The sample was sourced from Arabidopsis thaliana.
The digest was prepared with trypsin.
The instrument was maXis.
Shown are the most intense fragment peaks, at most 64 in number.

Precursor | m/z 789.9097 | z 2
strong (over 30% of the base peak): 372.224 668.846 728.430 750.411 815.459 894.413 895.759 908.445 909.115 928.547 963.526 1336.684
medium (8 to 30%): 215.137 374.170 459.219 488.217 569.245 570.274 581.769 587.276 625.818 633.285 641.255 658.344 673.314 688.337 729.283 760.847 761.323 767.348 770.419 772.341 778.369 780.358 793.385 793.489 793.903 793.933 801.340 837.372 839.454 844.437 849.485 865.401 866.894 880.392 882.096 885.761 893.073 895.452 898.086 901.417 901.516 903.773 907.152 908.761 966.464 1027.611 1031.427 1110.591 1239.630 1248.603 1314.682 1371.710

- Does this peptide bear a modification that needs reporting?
  No modifications to list.

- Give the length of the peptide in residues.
  Residue count: 13.

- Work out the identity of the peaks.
  y3 +PQK: 372.224
y6 +SYK: 750.411
y7 +V: 849.485
y8 +N: 963.526
y9 +F: 1110.591
y10 +E: 1239.630
y11 +P: 1336.684
y11++: 668.846
a2: 215.137
internal PEF: 374.170
internal PEFNV: 587.276

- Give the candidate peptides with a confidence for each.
  EIPEFNVSYKPQK, probability 99%

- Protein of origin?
  ABC transporter E family member 2 (ABCE2, Q8LPJ4), residues 409 to 421.

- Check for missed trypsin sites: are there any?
  Missed cleavages: none.

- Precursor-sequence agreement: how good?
  m/z calculated: 789.9118. Resulting error: -2.6 ppm.